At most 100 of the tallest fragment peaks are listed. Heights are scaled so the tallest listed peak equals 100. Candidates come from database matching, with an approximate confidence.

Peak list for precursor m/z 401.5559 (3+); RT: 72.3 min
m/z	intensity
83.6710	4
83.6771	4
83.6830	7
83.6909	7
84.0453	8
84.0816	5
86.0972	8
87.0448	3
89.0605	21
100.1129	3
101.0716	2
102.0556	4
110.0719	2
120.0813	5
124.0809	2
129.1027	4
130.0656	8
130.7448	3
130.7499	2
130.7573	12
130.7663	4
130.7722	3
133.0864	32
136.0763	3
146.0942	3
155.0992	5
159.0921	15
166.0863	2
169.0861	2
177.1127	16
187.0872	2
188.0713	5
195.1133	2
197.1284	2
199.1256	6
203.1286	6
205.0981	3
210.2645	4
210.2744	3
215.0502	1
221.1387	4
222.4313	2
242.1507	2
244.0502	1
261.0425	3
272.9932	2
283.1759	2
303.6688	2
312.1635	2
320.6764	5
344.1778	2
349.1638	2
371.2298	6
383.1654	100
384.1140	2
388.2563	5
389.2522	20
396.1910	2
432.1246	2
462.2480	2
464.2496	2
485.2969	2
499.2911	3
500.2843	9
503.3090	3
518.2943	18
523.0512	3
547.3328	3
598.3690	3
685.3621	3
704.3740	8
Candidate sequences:
1. KEIQWETRL: 98%
PTMs: none | Calculated monoisotopic mass: 1201.6455 Da | Mass error: +0.3 ppm | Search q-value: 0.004 | Taxon: Homo sapiens | Neutral mass: 1201.646 Da | Order not fixed by the main ion series: K1-I3, T7-L9
Ions assigned: 84.05 = imm. E-H2O, 84.08 = imm. K-NH3, 86.10 = imm. L/I, 101.07 = imm. Q, 102.06 = imm. E, 159.09 = imm. W, 177.11 = b3-H2O++, 344.18 = y5-NH3++, 371.23 = b3+, 389.25 = y3+, 499.29 = b4+, 500.28 = y4-H2O+, 518.29 = y4+, 685.36 = b5+, 704.37 = y5+

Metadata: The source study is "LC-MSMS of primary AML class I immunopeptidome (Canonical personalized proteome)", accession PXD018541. Sampled organism(s): Homo sapiens. Sample conditions: material: xenograft tumor from NSG mouse; clinical group: acute myeloid leukemia; extract: MHC class I peptides. Data were acquired on peptides that had not been treated with a protease. For these measurements the instrument was Q Exactive HF.